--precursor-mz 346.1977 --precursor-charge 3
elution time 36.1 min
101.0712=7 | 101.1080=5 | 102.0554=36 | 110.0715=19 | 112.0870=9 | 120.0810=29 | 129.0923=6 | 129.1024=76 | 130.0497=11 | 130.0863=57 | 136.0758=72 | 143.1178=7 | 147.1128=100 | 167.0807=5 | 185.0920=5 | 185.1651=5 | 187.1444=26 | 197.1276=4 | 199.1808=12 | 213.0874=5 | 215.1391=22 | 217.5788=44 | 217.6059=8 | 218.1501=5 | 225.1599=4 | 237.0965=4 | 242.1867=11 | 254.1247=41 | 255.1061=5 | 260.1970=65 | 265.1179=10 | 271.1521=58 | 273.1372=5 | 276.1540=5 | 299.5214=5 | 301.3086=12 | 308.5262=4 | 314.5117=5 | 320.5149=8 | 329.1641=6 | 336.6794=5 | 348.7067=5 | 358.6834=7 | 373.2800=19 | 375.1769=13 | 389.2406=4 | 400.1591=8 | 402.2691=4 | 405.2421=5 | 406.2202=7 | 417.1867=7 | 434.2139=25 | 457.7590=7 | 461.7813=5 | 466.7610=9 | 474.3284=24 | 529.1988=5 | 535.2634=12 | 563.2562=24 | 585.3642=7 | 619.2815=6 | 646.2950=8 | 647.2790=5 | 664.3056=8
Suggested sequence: NRYETLLK (near certain)
Theoretical neutral mass: 1035.5713 Da
Precursor error: -0.0 ppm
Bond coverage: 6 of 7
Peptide ends: one end was not made by the enzyme
Fragment assignments:
mz,ion
147.11,y1
260.20,y2
373.28,y3
187.14,y3++
474.33,y4
271.15,b2
434.21,b3
563.26,b4
664.31,b5
129.10,y1-H2O
130.09,y1-NH3
242.19,y2-H2O
585.36,y5-H2O
254.12,b2-NH3
417.19,b3-NH3
646.30,b5-H2O
647.28,b5-NH3
406.22,a3
535.26,a4
197.13,internal TL-H2O
215.14,internal TL
101.11,immonium K
102.06,immonium E
112.09,immonium R-NH3
136.08,immonium Y

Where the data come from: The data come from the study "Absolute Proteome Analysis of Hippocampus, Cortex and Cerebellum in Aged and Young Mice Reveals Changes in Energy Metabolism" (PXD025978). The sample originates from Mus musculus. Brain regions lysed in SDS; MED FASP digestion with LysC then trypsin without cysteine alkylation; LC-MS/MS on Q Exactive HF; MaxQuant analysis with total protein approach quantification. Sample details: strain: C57BL/10J; extract: SDS lysate, MED FASP LysC and trypsin digest. Digestion: trypsin. Instrument: Q Exactive HF, HCD.